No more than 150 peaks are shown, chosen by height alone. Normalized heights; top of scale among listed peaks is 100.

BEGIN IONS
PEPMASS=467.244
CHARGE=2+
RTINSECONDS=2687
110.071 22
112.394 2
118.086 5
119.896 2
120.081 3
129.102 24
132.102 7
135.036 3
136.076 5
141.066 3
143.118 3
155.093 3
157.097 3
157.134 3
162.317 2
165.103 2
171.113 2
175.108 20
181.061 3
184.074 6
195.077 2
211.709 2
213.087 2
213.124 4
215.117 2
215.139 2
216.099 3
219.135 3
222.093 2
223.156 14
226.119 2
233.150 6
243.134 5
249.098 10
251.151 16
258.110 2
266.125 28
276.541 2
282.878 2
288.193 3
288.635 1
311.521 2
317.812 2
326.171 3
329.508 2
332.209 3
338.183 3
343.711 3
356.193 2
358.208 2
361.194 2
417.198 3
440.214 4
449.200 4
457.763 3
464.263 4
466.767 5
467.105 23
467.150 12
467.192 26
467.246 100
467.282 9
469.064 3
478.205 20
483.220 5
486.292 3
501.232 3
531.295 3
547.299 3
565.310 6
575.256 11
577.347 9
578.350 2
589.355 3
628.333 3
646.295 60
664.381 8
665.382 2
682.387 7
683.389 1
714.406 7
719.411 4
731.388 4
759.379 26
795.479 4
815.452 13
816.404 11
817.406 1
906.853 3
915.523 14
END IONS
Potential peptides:
#1 HQPDPAIGV - firm
Modified residues: none
Explained intensity: 48%
Backbone bonds with an ion: 6 of 8
From protein: GPI-anchor transamidase (PIGK, Q92643)
Taxon: Homo sapiens
Measured neutral mass: 932.473 Da
Residues whose order the peaks leave open: H1-Q2, P3-D4
Matched peaks:
110.071  H immonium
118.086  y1
143.118  internal IG-CO
157.097  y2-H2O
171.113  internal IG
175.108  y2
213.087  internal PD
226.119  internal QP
249.098  b2-NH3
266.125  b2
288.193  y3
467.246  parent++
478.205  b4
575.256  b5
646.295  b6
731.388  a7
759.379  b7
816.404  b8
817.406  b8 isotope
Probably co-isolated: HLVGGLHTV (2+, m/z 466.77): y2 219.135, b2 251.151, y3 356.193, b5 464.263, b6 577.347, y7 682.387, b7 714.406, y8 795.479, b8 815.452

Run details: Taxonomy: Homo sapiens. The sample: material: primary tumor tissue (colon); clinical group: colorectal adenocarcinoma; extract: HLA class I peptides (W6/32 immunoprecipitation). The peptides under study were measured in the absence of a protease digestion step. Note that the instrument was Orbitrap Ascend.